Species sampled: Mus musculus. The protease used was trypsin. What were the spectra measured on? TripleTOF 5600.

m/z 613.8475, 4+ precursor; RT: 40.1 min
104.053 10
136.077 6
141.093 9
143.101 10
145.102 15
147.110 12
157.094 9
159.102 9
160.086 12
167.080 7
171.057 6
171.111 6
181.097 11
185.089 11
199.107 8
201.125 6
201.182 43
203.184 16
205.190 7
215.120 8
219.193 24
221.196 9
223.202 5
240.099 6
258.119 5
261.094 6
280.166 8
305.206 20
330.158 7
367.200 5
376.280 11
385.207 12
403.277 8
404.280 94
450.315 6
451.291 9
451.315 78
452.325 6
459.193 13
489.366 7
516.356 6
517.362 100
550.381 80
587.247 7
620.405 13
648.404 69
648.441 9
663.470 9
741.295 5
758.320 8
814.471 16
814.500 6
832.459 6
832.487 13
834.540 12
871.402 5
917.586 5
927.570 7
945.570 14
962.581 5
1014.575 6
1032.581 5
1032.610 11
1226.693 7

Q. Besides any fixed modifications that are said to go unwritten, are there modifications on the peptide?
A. Affirmative: an iTRAQ 8-plex tag on the N-terminus and an iTRAQ 8-plex tag on K17.

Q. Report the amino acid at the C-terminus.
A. Lysine (K)

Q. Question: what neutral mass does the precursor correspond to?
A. The value is 2451.361 Da, the product of (m/z − 1.00728) and 4.

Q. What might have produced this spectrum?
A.
#1 [iTRAQ8plex]-VLMPSLSPTMEQGNIVK[iTRAQ8plex] | 99%

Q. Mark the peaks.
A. 104.053 [imm M] | 167.080 [internal PS-H2O] | 171.111 [internal PT-CO] | 181.097 [internal PT-H2O] | 185.089 [internal PS] | 199.107 [internal PT] | 376.280 [a1] | 385.207 [internal PSLS] | 404.280 [b1] | 451.315 [y1] | 489.366 [a2] | 517.362 [b2] | 550.381 [y2] | 587.247 [internal PTMEQ] | 620.405 [a3] | 648.404 [b3] | 663.470 [y3] | 814.471 [b5-H2O] | 832.487 [b5] | 834.540 [y5] | 927.570 [b6-H2O] | 945.570 [b6] | 962.581 [y6] | 1032.610 [b7] | 1226.693 [parent++]

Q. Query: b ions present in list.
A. b1, b2, b3, b5, b6 and b7.

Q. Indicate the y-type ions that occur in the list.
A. y1, y2, y3, y5 and y6.

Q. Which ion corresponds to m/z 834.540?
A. Identity of m/z 834.540: y5 - the last 5 residues (GNIVK), charge 1+.

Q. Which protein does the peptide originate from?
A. Pyruvate dehydrogenase protein X component, mitochondrial (Pdhx, Q8BKZ9), residues 59 to 75.